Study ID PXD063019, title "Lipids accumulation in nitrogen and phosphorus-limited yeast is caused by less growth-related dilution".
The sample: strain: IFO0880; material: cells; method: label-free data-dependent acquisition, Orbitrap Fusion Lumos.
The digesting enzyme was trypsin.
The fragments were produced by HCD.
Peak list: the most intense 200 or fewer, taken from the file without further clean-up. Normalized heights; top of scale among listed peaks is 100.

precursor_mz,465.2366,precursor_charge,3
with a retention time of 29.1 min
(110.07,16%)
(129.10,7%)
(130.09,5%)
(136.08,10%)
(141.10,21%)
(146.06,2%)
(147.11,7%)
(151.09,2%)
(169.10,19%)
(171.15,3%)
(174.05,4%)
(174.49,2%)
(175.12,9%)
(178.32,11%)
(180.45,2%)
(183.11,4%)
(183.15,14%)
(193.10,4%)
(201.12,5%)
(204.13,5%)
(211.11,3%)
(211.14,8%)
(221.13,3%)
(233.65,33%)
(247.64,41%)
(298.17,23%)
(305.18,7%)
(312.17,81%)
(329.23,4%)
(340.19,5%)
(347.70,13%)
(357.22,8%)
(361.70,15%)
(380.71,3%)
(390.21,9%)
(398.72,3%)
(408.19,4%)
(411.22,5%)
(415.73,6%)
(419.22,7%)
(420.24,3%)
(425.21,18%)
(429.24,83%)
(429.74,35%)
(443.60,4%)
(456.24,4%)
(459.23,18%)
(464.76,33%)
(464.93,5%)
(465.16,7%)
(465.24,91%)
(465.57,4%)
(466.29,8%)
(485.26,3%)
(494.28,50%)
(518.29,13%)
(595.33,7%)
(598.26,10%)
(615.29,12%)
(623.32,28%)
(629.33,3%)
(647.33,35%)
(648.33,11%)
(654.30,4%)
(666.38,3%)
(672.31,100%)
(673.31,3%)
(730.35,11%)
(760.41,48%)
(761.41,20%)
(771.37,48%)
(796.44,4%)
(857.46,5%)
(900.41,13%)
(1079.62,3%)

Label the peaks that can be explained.
y1 +R at 175.12; y3 +SY at 425.21; y4 +W[Trp->Kynurenin] at 615.29; y5 +G at 672.31; y6 +V at 771.37; y7 +E at 900.41; b3 +RLS at 357.22; b4 +H at 494.28; b4^2+ at 247.64; b5 +E at 623.32; b5^2+ at 312.17; b6^2+ +V at 361.70; b7^2+ +G at 390.21; y3-NH3 at 408.19; y4-NH3 at 598.26; y5-H2O at 654.30; a3 at 329.23; a4 at 466.29; a5 at 595.33; precursor-H2O^3+ at 459.23; int. LS-H2O at 183.11; int. LS at 201.12; Imm-H at 110.07; Imm-Y at 136.08; y5 M+1 at 673.31

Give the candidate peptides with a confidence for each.
RLSHEVGW[Trp->Kynurenin]SYR (0.90)

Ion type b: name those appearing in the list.
b3, b4, b5, b6 and b7.

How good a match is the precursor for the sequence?
The error is -1.3 ppm, given a calculated m/z of 465.2372.

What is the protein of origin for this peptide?
60S ribosomal protein l16 (Rt10032_c16g5625, A0A511KMK3, Rhodotorula toruloides), residues 160 to 170; it is shared, with other genes numbering 1.

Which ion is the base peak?
The ion y5 gives the peak at m/z 672.31; it corresponds to the last 5 residues (GWSYR), charge 1+.